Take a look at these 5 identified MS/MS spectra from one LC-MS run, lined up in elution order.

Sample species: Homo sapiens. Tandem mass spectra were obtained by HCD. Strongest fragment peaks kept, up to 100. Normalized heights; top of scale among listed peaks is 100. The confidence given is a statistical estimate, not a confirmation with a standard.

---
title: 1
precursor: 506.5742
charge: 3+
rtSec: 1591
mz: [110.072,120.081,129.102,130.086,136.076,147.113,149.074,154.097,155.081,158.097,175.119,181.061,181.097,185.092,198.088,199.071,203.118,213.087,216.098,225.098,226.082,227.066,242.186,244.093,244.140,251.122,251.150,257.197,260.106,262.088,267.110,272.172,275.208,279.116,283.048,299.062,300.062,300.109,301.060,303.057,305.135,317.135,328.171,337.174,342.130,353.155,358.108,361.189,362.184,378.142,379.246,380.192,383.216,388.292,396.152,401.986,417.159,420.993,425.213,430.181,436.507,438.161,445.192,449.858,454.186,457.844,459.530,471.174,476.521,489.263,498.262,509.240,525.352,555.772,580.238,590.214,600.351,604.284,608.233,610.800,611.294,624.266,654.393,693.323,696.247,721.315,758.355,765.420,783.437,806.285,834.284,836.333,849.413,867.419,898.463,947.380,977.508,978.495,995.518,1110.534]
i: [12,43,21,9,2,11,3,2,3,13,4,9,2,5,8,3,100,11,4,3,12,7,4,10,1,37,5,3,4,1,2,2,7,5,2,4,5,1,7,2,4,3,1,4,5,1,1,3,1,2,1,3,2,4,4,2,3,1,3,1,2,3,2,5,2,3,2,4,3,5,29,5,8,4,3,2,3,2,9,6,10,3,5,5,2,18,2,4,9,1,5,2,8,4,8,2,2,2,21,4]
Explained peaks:
147.113 y1
275.208 y2
388.292 y3
525.352 y4
654.393 y5
783.437 y6
898.463 y7
995.518 y8
498.262 y8(2+)
1110.534 y9
555.772 y9(2+)
279.116 b2
129.102 y1-18
130.086 y1-17
257.197 y2-18
765.420 y6-18
383.216 y6-18(2+)
977.508 y8-18
978.495 y8-17
610.800 y10-18(2+)
611.294 y10-17(2+)
251.122 a2
342.130 int PDE
362.184 int EHL-18
378.142 int EEH-18
379.246 int HLK
380.192 int EHL
396.152 int EEH
471.174 int PDEE
608.233 int PDEEH
721.315 int PDEEHL
110.072 immonium H
120.081 immonium F
Interpretation: FMQDPDEEHLKK as its M+1 isotope
Estimated confidence: 90%

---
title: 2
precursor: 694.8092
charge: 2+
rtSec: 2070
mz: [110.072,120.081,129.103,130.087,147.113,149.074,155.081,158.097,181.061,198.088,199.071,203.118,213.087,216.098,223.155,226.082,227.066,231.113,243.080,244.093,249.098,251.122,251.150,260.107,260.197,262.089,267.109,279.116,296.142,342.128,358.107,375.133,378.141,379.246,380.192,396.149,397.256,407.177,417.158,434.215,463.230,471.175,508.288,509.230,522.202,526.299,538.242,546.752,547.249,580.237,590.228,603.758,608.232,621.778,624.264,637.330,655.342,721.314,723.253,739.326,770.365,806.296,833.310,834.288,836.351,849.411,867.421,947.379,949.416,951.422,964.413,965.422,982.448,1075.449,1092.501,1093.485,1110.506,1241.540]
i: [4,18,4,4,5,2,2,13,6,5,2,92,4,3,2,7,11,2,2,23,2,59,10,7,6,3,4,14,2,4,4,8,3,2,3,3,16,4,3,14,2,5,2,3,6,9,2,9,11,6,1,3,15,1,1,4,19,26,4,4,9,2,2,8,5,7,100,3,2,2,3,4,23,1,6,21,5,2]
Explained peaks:
147.113 y1
260.197 y2
397.256 y3
526.299 y4
655.342 y5
770.365 y6
867.421 y7
434.215 y7(2+)
982.448 y8
1110.506 y9
1241.540 y10
279.116 b2
407.177 b3
522.202 b4
129.103 y1-18
130.087 y1-17
379.246 y3-18
508.288 y4-18
637.330 y5-18
849.411 y7-18
965.422 y8-17
1092.501 y9-18
1093.485 y9-17
546.752 y9-18(2+)
547.249 y9-17(2+)
251.122 a2
213.087 int DP
216.098 int QD-28
223.155 int HL-28
244.093 int QD
249.098 int EH-18
251.150 int HL
260.107 int MQ
267.109 int EH
342.128 int PDE
375.133 int MQD
378.141 int EEH-18
380.192 int EHL
396.149 int EEH
471.175 int PDEE
608.232 int PDEEH
721.314 int PDEEHL
110.072 immonium H
120.081 immonium F
Interpretation: FMQDPDEEHLK
Estimated confidence: 99%

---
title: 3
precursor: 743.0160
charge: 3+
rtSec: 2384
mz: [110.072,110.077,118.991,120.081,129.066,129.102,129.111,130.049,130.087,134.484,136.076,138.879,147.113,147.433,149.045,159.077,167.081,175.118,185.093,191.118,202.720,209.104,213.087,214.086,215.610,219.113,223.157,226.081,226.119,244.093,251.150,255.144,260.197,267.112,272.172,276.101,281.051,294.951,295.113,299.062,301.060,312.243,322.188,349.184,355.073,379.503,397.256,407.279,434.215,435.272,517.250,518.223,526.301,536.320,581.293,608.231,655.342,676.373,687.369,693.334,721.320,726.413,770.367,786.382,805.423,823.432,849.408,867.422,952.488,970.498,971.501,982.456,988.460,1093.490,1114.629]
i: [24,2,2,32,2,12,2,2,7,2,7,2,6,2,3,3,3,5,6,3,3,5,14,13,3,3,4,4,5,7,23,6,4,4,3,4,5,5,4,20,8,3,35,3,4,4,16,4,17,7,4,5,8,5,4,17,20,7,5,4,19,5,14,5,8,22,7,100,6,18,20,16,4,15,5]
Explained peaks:
147.113 y1
260.197 y2
397.256 y3
526.301 y4
655.342 y5
770.367 y6
867.422 y7
434.215 y7(2+)
982.456 y8
322.188 b3
435.272 b4
536.320 b5
823.432 b8
970.498 b9
129.102 y1-18
130.087 y1-17
849.408 y7-18
1093.490 y9-17
676.373 b7-18
805.423 b8-18
952.488 b9-18
407.279 a4
159.077 int TG
185.093 int DP-28
209.104 int AH
213.087 int DP
223.157 int HL-28
244.093 int QD
251.150 int HL
276.101 int M[Oxidation]Q
295.113 int FM[Oxidation]
608.231 int PDEEH
721.320 int PDEEHL
110.072 immonium H
120.081 immonium F
971.501 b9+i
Interpretation: LAHLTGTEFM[Oxidation]QDPDEEHLK
Estimated confidence: 99%

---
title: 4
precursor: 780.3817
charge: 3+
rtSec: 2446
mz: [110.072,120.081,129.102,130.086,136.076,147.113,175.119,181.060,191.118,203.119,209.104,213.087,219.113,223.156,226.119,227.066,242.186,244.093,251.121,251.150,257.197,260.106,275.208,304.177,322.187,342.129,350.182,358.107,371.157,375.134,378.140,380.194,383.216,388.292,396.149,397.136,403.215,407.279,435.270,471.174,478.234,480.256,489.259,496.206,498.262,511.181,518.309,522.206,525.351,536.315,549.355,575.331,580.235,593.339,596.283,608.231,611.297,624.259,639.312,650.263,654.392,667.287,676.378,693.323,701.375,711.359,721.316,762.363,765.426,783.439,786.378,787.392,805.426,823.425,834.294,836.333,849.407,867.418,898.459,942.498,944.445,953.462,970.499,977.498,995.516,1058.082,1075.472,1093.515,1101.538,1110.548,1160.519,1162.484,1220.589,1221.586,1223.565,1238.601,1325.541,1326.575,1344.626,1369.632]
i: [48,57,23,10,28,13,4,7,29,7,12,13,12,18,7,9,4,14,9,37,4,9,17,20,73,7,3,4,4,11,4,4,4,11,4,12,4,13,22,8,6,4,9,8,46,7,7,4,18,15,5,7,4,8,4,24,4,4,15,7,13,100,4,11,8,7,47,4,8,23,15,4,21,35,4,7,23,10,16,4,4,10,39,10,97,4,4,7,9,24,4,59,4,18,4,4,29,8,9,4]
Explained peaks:
147.113 y1
275.208 y2
388.292 y3
525.351 y4
654.392 y5
783.439 y6
898.459 y7
995.516 y8
498.262 y8(2+)
1110.548 y9
1238.601 y10
1369.632 y11
322.187 b3
435.270 b4
536.315 b5
593.339 b6
823.425 b8
970.499 b9
1101.538 b10
1344.626 b12
129.102 y1-18
130.086 y1-17
257.197 y2-18
765.426 y6-18
383.216 y6-18(2+)
977.498 y8-18
489.259 y8-18(2+)
1093.515 y9-17
1220.589 y10-18
1221.586 y10-17
611.297 y10-17(2+)
304.177 b3-18
518.309 b5-18
575.331 b6-18
676.378 b7-18
805.426 b8-18
403.215 b8-18(2+)
407.279 a4
942.498 a9
209.104 int AH
213.087 int DP
223.156 int HL-28
242.186 int LK
244.093 int QD
251.150 int HL
260.106 int MQ
342.129 int PDE
375.134 int MQD
378.140 int EEH-18
380.194 int EHL
396.149 int EEH
471.174 int PDEE
511.181 int DEEH
522.206 int FMQD
608.231 int PDEEH
721.316 int PDEEHL
110.072 immonium H
120.081 immonium F
Interpretation: LAHLTGTEFMQDPDEEHLKK
Estimated confidence: 99%

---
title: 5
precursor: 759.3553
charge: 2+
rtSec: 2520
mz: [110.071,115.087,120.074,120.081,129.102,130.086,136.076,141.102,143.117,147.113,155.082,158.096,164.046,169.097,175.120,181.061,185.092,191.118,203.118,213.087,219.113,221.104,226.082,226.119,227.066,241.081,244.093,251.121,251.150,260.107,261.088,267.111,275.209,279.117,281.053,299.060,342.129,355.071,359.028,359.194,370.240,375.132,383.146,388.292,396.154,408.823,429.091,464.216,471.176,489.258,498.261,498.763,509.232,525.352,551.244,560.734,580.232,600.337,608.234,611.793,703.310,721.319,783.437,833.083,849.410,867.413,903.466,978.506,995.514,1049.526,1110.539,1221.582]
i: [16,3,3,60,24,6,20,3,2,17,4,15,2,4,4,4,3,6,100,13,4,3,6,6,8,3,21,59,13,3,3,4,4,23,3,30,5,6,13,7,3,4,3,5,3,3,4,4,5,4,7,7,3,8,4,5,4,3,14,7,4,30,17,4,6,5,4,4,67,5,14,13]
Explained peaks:
147.113 y1
275.209 y2
388.292 y3
525.352 y4
783.437 y6
995.514 y8
498.261 y8(2+)
1110.539 y9
279.117 b2
129.102 y1-18
130.086 y1-17
489.258 y8-18(2+)
1221.582 y10-17
251.121 a2
342.129 int PDE
375.132 int MQD
396.154 int EEH
471.176 int PDEE
509.232 int EEHL
608.234 int PDEEH
721.319 int PDEEHL
110.071 immonium H
120.081 immonium F
498.763 y8(2+)+i
Interpretation: FMQDPDEEHLKK as its M+1 isotope
Estimated confidence: 85%